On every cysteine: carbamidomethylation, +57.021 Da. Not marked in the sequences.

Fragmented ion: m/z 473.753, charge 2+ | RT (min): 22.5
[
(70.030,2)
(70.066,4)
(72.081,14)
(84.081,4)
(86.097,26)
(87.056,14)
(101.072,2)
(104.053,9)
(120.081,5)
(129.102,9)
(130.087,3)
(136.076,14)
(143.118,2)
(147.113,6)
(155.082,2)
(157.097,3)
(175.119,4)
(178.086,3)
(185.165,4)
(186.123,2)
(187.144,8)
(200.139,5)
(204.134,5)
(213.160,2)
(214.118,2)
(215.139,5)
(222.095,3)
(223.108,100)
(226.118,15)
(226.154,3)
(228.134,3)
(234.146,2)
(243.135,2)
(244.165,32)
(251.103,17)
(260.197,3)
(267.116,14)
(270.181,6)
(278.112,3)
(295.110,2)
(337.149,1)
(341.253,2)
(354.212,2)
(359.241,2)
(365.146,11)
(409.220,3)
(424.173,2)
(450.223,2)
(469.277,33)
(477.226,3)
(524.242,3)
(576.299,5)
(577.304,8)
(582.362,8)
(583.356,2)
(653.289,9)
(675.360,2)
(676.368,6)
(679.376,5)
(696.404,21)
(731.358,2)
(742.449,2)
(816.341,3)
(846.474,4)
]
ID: SYNLPQPK
Match confidence: very strong
PTMs: none
Calculated mass: 945.4920 Da
Matched intensity: 68%
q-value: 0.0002
Observed mass: 945.491 Da
Peak labels: 70.066 = immonium P, 84.081 = immonium K-NH3, 86.097 = immonium L/I, 87.056 = immonium N, 101.072 = immonium Q, 129.102 = y1-H2O, 130.087 = y1-NH3, 136.076 = immonium Y, 147.113 = y1, 200.139 = int NL-CO, 223.108 = a2, 226.118 = int PQ, 226.154 = y2-H2O, 228.134 = int NL, 244.165 = y2, 251.103 = b2, 278.112 = int YN, 337.149 = a3, 354.212 = y3-H2O, 365.146 = b3, 469.277 = y4, 582.362 = y5, 679.376 = y6-NH3, 696.404 = y6

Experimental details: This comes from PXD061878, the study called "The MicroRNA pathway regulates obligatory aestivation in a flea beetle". Sample organism: Psylliodes chrysocephalus. Proteins were proteolysed with trypsin. Measured on Q Exactive (HCD).